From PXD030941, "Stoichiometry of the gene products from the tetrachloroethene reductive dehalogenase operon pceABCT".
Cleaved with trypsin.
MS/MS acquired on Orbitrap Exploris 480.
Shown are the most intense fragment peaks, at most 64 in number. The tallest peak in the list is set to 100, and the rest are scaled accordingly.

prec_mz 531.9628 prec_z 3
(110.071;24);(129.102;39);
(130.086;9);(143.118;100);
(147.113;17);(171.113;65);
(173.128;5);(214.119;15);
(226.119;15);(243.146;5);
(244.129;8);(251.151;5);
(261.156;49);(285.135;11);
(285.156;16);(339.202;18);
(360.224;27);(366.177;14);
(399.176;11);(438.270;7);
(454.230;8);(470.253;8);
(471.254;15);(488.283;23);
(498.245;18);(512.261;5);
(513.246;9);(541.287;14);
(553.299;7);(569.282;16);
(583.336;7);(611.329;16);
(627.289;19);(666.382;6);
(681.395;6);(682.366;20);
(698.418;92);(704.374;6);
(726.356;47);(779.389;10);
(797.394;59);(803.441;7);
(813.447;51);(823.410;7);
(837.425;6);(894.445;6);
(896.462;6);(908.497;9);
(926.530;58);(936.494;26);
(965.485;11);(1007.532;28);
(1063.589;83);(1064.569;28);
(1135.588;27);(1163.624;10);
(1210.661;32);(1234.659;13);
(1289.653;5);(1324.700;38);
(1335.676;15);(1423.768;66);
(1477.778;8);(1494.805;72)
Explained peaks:
ion	m/z
y(1) +K	147.113
y(2) +N	261.156
y(3) +V	360.224
y(4) +Q	488.283
y(6) +PI	698.418
y(7) +D	813.447
y(8) +L	926.530
y(9) +H	1063.589
y(10) +F	1210.661
y(11) +N	1324.700
y(12) +V	1423.768
y(13) +A	1494.805
b(2) +VA	171.113
b(8)	896.462
b(11) +PIQ	1234.659
y(1)-H2O	129.102
y(1)-NH3	130.086
y(2)-H2O	243.146
y(2)-NH3	244.129
y(4)-NH3	471.254
y(6)-NH3	681.395
y(13)-NH3	1477.778
a(2)	143.118
int(VN)	214.119
int(HL)	251.151
int(FH)	285.135
int(AVN)	285.156
int(PIQ)	339.202
int(HLD)	366.177
int(NFH)	399.176
int(PIQV)	438.270
int(DPIQ)	454.230
int(VNFH)	498.245
int(NFHL)	512.261
int(FHLD)	513.246
imm. H	110.071
Matches:
1) VAVNFHLDPIQVNK 99%
Molecular formula: C73H116N20O20 | Theoretical neutral mass: 1592.8675 Da | Error: -0.6 ppm | Matched intensity: 70% | Backbone bonds with an ion: 12 of 13